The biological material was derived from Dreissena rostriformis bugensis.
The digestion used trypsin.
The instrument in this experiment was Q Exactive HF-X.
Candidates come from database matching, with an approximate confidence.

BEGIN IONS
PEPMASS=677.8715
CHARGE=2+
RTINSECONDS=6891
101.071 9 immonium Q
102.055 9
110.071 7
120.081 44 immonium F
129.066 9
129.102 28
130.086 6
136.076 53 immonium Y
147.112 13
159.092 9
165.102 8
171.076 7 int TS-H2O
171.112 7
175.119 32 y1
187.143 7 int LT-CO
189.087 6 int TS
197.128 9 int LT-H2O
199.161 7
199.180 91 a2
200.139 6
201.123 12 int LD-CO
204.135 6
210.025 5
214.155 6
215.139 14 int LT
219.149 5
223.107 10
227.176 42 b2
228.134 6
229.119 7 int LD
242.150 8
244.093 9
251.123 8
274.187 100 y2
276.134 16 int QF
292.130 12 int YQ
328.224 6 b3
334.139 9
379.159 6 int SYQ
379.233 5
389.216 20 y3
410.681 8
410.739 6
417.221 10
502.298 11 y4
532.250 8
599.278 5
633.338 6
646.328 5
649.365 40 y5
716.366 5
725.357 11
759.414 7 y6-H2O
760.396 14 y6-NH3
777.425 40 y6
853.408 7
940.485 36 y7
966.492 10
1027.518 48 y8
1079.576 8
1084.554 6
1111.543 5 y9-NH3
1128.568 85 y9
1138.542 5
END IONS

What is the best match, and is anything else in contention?
LLTSYQFLDVR 99%

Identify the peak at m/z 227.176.
For m/z 227.176, the assignment is b2: the first 2 residues (LL), charge 1+.